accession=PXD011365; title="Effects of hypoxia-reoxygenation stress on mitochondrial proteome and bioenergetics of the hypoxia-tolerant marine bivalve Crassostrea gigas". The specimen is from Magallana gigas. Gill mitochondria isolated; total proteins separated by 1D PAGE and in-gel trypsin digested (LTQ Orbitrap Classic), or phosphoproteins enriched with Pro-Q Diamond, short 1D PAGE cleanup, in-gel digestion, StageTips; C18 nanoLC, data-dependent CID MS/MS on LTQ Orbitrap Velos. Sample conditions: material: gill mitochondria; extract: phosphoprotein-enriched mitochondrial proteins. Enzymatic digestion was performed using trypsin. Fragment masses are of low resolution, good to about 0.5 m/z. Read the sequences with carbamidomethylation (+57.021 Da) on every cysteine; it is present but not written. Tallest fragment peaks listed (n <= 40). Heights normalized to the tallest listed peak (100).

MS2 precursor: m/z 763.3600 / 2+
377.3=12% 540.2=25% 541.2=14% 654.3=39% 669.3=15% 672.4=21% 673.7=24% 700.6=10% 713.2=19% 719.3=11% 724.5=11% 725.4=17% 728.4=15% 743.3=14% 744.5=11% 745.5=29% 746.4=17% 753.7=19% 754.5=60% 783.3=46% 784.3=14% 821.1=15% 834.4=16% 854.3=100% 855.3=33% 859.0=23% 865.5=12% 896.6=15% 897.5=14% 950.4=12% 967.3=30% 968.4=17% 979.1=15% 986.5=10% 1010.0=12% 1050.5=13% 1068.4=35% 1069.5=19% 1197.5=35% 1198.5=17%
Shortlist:
  TGGIETIANEYSDR - secure, 99%
Molecular formula: C63H100N18O26
Calculated mass: 1524.7056 Da
Bonds covered: 8 of 13
Neutral mass: 1524.705 Da
Residues the ladder does not order: T1-I4, S12-R14
Peak assignments:
y3: 377.3
y4: 540.2
b7-H2O: 654.3
y5: 669.3
b7: 672.4
b8-H2O: 725.4
b8: 743.3
precursor-H2O 2+: 754.5
y6: 783.3
y6 13C: 784.3
y7: 854.3
y7 13C: 855.3
y8: 967.3
b10: 986.5
y9: 1068.4
y9 13C: 1069.5
y10: 1197.5
y10 13C: 1198.5